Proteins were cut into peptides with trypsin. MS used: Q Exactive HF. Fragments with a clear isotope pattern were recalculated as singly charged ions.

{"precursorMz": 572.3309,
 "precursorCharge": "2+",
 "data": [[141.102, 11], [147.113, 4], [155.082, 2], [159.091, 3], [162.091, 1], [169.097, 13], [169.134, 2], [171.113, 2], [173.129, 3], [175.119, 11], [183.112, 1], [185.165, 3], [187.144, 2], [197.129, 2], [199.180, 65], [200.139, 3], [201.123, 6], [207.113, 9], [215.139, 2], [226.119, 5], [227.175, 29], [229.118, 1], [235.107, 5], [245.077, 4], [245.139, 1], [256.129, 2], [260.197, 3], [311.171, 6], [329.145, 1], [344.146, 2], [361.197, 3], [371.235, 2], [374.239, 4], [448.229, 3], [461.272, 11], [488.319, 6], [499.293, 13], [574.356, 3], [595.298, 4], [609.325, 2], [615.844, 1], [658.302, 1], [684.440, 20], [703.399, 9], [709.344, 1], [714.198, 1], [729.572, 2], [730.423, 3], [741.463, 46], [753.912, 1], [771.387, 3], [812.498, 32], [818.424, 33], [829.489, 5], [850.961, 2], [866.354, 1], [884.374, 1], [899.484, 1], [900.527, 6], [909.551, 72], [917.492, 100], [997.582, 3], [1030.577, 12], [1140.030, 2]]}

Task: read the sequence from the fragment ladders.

Precursor m/z = 572.3309, charge = 2+, neutral mass = 1142.647 Da.

y ladder, read from the C-terminal end, beginning with water plus a proton (19.018):
y1 147.113: +128.095 = K
y2 260.197: +113.084 = L/I
y3 374.239: +114.042 = N
y4 461.272: +87.033 = S
y5 574.356: +113.084 = L/I
y6 703.399: +129.043 = E
y7 818.424: +115.025 = D
y8 917.492: +99.068 = V
y9 1030.577: +113.085 = L/I
Delta (MH+ - last y): 113.08 = L/I

Matched to IIVDELSNLK, 1142.655 Da calc. These steps cannot tell L from I.

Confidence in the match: 90%
Ion assignments:
m/z 147.113: y1
m/z 260.197: y2
m/z 374.239: y3
m/z 461.272: y4
m/z 574.356: y5
m/z 703.399: y6
m/z 818.424: y7
m/z 917.492: y8
m/z 1030.577: y9
m/z 227.175: b2
m/z 899.484: y8-H2O
m/z 199.180: a2
m/z 173.129: internal LS-CO
m/z 183.112: internal LS-H2O
m/z 201.123: internal LS
m/z 245.077: internal DE
m/z 344.146: internal VDE